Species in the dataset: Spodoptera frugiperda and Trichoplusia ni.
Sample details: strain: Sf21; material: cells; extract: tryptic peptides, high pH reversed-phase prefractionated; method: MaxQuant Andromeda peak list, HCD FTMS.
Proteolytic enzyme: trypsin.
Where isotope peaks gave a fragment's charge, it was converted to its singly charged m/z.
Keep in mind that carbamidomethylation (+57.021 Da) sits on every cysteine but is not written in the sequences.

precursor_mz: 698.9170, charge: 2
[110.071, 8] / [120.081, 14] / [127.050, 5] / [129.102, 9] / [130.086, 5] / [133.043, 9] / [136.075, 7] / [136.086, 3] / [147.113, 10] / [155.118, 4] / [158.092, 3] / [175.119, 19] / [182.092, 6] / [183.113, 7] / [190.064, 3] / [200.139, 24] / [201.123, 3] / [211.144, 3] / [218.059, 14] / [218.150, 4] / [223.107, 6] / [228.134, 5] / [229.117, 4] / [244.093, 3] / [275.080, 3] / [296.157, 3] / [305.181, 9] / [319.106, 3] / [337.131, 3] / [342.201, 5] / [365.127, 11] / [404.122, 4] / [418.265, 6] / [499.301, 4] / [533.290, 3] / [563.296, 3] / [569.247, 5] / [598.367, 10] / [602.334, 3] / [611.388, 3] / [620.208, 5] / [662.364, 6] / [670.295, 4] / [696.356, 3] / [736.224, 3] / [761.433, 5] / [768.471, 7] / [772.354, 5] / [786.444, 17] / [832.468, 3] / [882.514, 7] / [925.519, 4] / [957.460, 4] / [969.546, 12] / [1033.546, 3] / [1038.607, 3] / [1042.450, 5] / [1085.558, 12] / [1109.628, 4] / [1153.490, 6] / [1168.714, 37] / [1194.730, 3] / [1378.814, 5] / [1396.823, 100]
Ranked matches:
  LDIIRPSVSQIR (strong)
Modified residues: none; Formula: C61H109N19O18; Theoretical neutral mass: 1395.8198 Da; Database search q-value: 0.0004; Observed mass: 1395.819 Da
Peak identities: 175.119: y1 | 786.444: y7 | 1168.714: y10 | 229.117: b2 | 342.201: b3 | 611.388: b5 | 1109.628: b10 | 158.092: y1-NH3 | 925.519: y8-NH3 | 1038.607: y9-NH3 | 201.123: a2 | 1396.823: p